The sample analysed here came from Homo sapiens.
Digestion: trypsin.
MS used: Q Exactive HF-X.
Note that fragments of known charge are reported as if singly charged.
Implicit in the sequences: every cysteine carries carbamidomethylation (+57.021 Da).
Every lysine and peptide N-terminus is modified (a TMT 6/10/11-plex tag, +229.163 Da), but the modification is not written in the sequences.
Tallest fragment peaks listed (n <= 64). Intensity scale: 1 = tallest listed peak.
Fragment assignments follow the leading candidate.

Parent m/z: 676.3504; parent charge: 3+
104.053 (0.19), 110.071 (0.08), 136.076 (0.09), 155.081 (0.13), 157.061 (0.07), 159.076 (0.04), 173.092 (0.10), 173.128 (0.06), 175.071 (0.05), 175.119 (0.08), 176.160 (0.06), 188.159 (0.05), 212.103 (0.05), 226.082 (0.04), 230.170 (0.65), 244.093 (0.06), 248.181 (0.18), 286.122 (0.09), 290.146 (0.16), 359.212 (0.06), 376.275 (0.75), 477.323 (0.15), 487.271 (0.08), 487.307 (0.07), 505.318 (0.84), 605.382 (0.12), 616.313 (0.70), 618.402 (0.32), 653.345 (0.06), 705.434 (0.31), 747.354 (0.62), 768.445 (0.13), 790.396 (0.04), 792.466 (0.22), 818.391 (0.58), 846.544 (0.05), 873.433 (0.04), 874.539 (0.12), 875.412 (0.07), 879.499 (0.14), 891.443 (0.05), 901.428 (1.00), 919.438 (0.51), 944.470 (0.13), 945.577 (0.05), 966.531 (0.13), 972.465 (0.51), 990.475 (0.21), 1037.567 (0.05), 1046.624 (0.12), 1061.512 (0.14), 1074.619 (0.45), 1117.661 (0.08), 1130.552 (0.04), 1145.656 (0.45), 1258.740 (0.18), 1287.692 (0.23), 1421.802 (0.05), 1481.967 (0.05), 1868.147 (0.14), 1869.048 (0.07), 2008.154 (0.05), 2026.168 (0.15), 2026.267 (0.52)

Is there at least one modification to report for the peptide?
Negative.

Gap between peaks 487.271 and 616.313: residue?
The spacing comes out at 129.042. That corresponds to glutamate (E), residue mass 129.043.

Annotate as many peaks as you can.
376.28 -> y1, 505.32 -> y2, 618.40 -> y3, 705.43 -> y4, 792.47 -> y5, 879.50 -> y6, 966.53 -> y7, 1037.57 -> y8, 359.21 -> b1, 487.27 -> b2, 616.31 -> b3, 747.35 -> b4, 818.39 -> b5, 919.44 -> b6, 990.48 -> b7, 1061.51 -> b8, 487.31 -> y2-H2O, 901.43 -> b6-H2O, 972.47 -> b7-H2O, 790.40 -> a5, 891.44 -> a6, 155.08 -> internal AT-H2O, 157.06 -> internal SS-H2O, 159.08 -> internal AS, 173.09 -> internal AT, 175.07 -> internal SS, 104.05 -> immonium M, 230.17 -> whole tag

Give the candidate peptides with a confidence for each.
EQEMATAASSSSLEK 0.99

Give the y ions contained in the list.
y1, y2, y3, y4, y5, y6, y7 and y8.

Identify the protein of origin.
Actin, cytoplasmic 2 (ACTG1, P63261), residues 224 to 238 (other genes whose proteins hold it: 2).

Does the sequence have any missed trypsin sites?
Missed sites: 0.

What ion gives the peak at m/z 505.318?
m/z 505.318: y2, the last 2 residues (EK), charge 1+.